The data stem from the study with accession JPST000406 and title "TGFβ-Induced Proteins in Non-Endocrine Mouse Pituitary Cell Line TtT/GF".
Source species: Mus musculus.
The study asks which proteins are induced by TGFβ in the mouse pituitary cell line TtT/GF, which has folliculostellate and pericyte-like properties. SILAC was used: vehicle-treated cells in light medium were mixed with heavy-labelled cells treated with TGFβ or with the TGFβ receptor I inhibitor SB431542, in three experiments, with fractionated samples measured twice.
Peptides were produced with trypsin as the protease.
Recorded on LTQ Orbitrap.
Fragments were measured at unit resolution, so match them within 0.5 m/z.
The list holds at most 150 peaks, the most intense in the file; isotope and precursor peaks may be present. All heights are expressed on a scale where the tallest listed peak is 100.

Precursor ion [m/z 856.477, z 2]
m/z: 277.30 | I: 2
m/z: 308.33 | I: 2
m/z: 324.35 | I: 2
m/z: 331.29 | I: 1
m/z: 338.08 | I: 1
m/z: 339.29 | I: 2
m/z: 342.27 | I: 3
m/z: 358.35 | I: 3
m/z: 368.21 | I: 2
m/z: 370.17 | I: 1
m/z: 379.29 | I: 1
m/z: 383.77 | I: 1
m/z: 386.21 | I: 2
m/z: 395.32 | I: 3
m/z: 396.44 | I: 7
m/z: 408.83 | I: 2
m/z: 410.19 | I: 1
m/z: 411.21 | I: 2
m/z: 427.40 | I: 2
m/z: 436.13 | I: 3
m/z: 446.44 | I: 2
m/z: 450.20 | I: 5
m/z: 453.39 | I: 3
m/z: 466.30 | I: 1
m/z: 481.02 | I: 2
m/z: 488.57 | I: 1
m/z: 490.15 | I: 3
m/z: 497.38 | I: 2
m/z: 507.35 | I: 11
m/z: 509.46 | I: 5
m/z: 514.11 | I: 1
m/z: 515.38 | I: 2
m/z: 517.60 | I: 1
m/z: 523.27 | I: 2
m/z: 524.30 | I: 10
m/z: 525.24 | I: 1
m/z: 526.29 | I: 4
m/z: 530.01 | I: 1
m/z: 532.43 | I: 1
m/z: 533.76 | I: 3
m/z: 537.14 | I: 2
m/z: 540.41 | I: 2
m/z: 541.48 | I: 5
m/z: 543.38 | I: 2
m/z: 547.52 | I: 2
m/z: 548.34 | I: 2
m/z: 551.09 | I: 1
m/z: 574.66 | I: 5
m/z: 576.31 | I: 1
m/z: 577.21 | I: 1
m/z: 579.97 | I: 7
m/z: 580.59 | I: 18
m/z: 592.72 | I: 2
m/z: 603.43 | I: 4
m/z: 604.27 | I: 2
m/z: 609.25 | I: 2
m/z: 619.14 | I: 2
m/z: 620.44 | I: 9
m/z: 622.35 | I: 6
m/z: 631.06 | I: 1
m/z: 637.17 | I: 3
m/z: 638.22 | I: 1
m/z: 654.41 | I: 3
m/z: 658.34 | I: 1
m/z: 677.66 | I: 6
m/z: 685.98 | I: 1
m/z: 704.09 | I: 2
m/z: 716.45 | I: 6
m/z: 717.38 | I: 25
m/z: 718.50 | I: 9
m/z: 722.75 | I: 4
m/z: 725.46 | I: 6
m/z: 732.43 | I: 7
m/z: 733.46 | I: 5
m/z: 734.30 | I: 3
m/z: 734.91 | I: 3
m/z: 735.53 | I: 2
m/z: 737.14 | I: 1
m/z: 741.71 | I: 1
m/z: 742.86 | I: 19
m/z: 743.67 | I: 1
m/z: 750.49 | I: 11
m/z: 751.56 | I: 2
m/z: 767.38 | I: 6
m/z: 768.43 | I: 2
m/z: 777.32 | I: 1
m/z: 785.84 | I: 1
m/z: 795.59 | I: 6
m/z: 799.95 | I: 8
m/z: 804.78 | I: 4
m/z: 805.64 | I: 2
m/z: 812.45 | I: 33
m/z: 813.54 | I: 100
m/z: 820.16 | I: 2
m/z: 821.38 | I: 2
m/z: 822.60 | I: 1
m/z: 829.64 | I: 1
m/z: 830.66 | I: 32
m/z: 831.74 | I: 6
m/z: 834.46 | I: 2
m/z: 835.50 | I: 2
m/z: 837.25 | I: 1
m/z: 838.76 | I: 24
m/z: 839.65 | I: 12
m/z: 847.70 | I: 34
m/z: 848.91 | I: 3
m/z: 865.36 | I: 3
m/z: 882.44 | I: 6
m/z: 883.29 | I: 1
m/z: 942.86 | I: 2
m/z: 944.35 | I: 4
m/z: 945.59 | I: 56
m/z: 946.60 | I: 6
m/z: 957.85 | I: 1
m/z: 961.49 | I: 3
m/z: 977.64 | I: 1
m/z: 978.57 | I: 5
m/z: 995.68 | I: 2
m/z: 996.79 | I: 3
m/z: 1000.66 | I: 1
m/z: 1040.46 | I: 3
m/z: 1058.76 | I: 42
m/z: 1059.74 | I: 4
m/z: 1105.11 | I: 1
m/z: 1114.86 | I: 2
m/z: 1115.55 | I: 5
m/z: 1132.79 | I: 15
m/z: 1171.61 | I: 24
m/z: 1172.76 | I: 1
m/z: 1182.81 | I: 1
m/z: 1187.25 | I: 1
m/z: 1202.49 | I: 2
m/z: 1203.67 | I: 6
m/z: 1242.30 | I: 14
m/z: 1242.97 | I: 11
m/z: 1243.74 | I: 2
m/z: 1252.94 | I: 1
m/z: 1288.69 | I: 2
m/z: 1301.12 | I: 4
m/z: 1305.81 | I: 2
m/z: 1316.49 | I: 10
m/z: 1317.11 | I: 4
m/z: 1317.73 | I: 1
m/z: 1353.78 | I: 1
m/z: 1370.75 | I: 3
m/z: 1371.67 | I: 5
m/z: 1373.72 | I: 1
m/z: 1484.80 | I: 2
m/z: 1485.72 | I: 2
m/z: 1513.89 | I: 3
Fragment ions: 396.44 = y4, 509.46 = y5, 580.59 = y6, 717.38 = y7, 830.66 = y8, 945.59 = y9, 1058.76 = y10, 1171.61 = y11, 1242.97 = y12, 1370.75 = y13, 742.86 = y14++, 342.27 = b3, 541.48 = b5, 654.41 = b6, 882.44 = b8, 995.68 = b9, 1132.79 = b10, 1203.67 = b11, 813.54 = y8-NH3, 324.35 = b3-H2O, 453.39 = b4-NH3, 524.30 = b5-NH3, 750.49 = b7-NH3, 978.57 = b9-NH3, 1513.89 = b15-H2O, 847.70 = precursor-H2O++, 525.24 = b5-NH3 iso1, 718.50 = y7 iso1, 751.56 = b7-NH3 iso1, 831.74 = y8 iso1, 883.29 = b8 iso1, 946.60 = y9 iso1, 1059.74 = y10 iso1, 1172.76 = y11 iso1
Call: NLNQALLDLHALGSAR(+6)
P(correct): 99%
Other possibilities: none
Modifications: a heavy SILAC label on R16
Calculated monoisotopic mass: 1710.9472 Da
Bonds covered: 11 of 15
Neutral mass: 1710.939 Da
Stretches of unproven order: N1-L2, G13-R16